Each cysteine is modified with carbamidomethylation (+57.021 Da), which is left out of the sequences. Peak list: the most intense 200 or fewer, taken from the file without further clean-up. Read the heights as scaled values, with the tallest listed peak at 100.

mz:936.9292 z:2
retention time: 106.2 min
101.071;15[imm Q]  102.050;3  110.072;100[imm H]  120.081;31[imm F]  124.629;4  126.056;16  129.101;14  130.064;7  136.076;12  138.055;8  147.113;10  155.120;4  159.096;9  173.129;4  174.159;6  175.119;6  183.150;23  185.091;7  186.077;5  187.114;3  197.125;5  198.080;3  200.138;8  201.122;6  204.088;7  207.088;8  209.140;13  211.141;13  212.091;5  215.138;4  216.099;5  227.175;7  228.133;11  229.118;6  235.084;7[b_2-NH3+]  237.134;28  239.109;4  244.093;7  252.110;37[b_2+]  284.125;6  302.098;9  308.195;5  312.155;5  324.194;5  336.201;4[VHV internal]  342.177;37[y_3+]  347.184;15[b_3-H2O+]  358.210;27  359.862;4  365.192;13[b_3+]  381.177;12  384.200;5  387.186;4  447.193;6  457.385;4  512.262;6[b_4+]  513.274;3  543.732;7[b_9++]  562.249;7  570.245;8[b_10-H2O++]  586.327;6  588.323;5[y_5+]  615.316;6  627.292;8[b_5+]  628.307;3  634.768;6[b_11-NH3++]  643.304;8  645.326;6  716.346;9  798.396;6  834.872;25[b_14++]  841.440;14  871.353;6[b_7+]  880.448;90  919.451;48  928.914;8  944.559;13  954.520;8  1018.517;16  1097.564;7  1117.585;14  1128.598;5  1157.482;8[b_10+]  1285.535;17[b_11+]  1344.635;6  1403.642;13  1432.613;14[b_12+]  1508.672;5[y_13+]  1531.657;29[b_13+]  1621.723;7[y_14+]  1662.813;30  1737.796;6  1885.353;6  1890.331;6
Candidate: HNLFDDENTAQFVHVS [0.99]
Elemental formula: C82H117N23O28
Monoisotopic mass: 1871.8438 Da
Bond coverage: 11 of 15
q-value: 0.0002
Source protein: Kallikrein-1 (KLK1, P06870)
Protein positions: 78-93
Organism: Homo sapiens
Neutral mass: 1871.844 Da
Order not shown by the fragments: H1-N2, D6-E7, N8-T9, V15-S16

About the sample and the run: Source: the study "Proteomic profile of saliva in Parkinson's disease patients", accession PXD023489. Organism of origin: Homo sapiens. Enzymatic digestion was performed using trypsin. These spectra were measured on Q Exactive.